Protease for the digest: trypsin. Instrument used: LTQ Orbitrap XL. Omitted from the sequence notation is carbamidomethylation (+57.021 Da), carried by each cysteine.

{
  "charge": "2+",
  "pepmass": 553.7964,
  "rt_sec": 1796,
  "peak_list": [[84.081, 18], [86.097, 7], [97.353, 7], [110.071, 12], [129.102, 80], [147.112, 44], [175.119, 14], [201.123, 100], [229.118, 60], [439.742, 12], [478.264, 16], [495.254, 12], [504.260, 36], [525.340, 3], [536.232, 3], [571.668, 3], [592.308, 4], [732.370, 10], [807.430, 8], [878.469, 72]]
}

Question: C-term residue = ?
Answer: Lysine, K.

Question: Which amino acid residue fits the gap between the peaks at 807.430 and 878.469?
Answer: The separation is 71.039, consistent with alanine (A) at residue mass 71.037.

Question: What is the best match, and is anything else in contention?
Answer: VEASKNPAYK
Estimated probability: 99%

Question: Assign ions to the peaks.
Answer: 84.081 is immonium K-NH3, 129.102 is y1-H2O, 147.112 is y1, 201.123 is a2, 229.118 is b2, 439.742 is y8++, 478.264 is y4, 495.254 is y9-H2O++, 504.260 is y9++, 592.308 is y5, 807.430 is y7, 878.469 is y8

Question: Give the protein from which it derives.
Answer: NADPH-dependent curcumin/dihydrocurcumin reductase (curA, Q88K17), residues 82 to 91.